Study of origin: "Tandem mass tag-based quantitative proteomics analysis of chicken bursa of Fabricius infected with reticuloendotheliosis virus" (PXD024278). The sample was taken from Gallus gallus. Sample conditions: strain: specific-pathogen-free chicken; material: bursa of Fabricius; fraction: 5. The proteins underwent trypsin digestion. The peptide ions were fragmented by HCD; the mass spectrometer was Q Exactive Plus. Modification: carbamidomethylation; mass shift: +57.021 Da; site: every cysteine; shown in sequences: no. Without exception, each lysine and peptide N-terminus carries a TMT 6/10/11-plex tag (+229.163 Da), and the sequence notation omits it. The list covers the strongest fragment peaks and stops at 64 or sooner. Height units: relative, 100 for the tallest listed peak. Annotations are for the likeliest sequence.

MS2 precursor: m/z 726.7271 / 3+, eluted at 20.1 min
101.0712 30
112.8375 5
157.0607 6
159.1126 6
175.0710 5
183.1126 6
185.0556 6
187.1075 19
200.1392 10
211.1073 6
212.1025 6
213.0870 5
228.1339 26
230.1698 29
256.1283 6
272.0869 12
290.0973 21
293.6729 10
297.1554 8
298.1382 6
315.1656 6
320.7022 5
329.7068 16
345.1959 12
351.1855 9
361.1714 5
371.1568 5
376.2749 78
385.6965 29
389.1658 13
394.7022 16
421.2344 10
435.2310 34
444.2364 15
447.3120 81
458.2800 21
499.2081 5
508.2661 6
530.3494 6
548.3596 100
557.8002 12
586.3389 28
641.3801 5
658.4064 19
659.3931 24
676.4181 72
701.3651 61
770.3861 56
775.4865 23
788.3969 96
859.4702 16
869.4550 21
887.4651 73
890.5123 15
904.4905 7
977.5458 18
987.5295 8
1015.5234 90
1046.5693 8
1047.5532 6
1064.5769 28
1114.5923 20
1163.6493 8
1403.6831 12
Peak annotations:
376.27	y1 +K
447.31	y2 +A
548.36	y3 +T
676.42	y4 +Q
775.49	y5 +V
890.51	y6 +D
977.55	y7 +S
1064.58	y8 +S
1163.65	y9 +V
345.20	b1 +D
458.28	b2 +I
586.34	b3 +Q
701.37	b4 +D
788.40	b5 +S
887.47	b6 +V
1015.52	b7 +Q
1114.59	b8 +V
1403.68	b11 +SSD
530.35	y3-H2O
658.41	y4-H2O
659.39	y4-NH3
329.71	y4-H2O++
1046.57	y8-H2O
1047.55	y8-NH3
770.39	b5-H2O
869.46	b6-H2O
859.47	a6
987.53	a7
157.06	int(SS-H2O)
159.11	int(SV-CO)
175.07	int(SS)
187.11	int(SV)
200.14	int(VQ-CO)
228.13	int(VQ)
272.09	int(SSD-H2O)
290.10	int(SSD)
297.16	int(SVQ-H2O)
315.17	int(SVQ)
389.17	int(VSSD)
101.07	Q immonium
230.17	tag ion
Sequence: DIQDSVQVSSDVQTAK (prob. 99%)
PTMs: only the fixed ones; Theoretical neutral mass: 2177.1581 Da; Precursor error: +0.6 ppm; Bond coverage: 15 of 15; Organism: Gallus gallus; Neutral mass: 2177.159 Da